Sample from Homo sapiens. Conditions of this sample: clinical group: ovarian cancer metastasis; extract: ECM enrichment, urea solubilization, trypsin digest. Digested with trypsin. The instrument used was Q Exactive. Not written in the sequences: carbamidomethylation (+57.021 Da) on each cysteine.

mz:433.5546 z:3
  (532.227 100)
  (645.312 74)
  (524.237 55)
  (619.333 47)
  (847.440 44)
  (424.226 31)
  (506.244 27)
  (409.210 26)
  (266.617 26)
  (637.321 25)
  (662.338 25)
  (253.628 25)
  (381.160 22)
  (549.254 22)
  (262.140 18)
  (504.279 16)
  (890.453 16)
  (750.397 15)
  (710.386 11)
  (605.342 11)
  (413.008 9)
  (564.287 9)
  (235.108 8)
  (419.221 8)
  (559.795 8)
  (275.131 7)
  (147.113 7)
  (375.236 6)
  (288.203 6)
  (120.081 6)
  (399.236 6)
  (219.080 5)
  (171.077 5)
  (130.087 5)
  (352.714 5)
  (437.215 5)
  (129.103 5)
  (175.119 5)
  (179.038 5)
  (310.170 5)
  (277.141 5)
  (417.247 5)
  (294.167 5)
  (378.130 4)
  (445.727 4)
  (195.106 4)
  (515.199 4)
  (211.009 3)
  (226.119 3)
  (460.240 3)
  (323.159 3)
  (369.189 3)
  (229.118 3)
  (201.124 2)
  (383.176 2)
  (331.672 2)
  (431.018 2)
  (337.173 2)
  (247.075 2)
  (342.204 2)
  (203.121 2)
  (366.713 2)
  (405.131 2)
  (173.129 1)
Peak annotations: 147.113: y1; 262.140: y2; 409.210: y3; 524.237: y4; 637.321: y5; 750.397: y6; 559.795: y9(2+); 337.173: b2; 549.254: b4; 275.131: b4(2+); 662.338: b5; 331.672: b5(2+); 890.453: b7; 445.727: b7(2+); 129.103: y1-H2O; 130.087: y1-NH3; 532.227: b4-NH3; 266.617: b4-NH3(2+); 645.312: b5-NH3; 323.159: b5-NH3(2+); 437.215: b7-NH3(2+); 201.124: int(DL-CO); 229.118: int(DL); 342.204: int(DLI); 369.189: int(RPD); 378.130: int(DFD); 120.081: F immonium
Possible peptides: {"[Carbamyl]-HRPDLIDFDK": "low, 55%", "anything else": "low, 45%"}
Measured neutral mass: 1297.642 Da